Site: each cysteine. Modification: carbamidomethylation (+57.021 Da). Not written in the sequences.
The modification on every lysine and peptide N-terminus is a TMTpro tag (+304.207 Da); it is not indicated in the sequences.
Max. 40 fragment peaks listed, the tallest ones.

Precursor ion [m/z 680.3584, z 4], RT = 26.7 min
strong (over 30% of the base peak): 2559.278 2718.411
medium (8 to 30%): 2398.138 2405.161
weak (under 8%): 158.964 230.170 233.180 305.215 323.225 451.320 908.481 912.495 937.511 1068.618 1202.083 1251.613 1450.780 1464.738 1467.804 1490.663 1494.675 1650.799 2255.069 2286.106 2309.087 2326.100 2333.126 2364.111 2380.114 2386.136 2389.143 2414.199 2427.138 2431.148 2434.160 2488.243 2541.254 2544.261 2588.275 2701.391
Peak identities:
451.320: y1
937.511: y5
1251.613: y8
1464.738: y10
1650.799: y12
1068.618: b4
1467.804: b8
1450.780: b8-NH3
2718.411: precursor
305.215: intact tag
Assignment: SEKDGEGRPGCPTCQK, very likely, 90%
Chemical formula: C94[13C]21H191N27[15N]6O37S2; Theoretical neutral mass: 2717.4047 Da; Precursor mass error: -0.1 ppm; Explained intensity: 27%; Cleavages seen: 5 of 15; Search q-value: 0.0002; Precursor neutral mass: 2717.404 Da

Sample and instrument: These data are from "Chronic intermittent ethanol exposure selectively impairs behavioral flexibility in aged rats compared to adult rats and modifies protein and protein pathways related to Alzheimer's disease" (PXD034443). Origin (species): Rattus norvegicus. Sample conditions: material: hippocampus; time: aged (70 weeks old at start); tmt mix: ethanol gavage and water gavage rats; fraction: 1. Proteolysis was carried out with trypsin. MS used: Q Exactive HF.